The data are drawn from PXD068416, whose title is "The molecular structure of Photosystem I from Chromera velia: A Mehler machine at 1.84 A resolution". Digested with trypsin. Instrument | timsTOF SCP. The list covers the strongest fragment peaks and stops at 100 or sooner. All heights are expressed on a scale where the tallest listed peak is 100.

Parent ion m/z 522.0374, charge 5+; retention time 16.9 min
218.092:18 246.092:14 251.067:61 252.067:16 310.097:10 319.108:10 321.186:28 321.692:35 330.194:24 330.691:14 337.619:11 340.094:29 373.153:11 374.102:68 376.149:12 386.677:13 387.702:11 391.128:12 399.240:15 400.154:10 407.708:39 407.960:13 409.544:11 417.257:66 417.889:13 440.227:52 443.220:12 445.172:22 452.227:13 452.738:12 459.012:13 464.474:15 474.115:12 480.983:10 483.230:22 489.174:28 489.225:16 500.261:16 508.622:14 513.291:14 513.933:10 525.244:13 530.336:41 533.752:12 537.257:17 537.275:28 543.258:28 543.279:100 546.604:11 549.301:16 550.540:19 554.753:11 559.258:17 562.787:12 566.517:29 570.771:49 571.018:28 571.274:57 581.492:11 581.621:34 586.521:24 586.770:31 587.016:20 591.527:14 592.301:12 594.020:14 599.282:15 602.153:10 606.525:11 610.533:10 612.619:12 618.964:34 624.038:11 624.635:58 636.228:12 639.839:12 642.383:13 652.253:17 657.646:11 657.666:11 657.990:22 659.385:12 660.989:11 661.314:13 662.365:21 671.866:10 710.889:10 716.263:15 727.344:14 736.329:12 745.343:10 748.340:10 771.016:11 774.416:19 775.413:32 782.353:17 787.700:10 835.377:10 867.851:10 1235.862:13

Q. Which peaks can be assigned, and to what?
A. 417.257 is y3 | 530.336 is y4 | 659.385 is y5 | 330.194 is y5^2+ | 774.416 is y6 | 387.702 is y6^2+ | 452.227 is y7^2+ | 533.752 is y8^2+ | 543.279 is y12^3+ | 581.621 is y13^3+ | 624.635 is y14^3+ | 657.666 is y15^3+ | 787.700 is y18^3+ | 246.092 is b2 | 489.174 is b4 | 321.186 is y5-H2O^2+ | 443.220 is y7-H2O^2+ | 525.244 is y8-NH3^2+ | 218.092 is a2 | 391.128 is internal QDM(+15.99)

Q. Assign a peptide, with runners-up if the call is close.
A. NMQDM(+15.99)VEDYRNKYEDEINKR
Estimated probability: 95%

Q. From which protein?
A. Keratin, type II cytoskeletal 1 (KRT1, P04264, Homo sapiens), residues 258 to 277.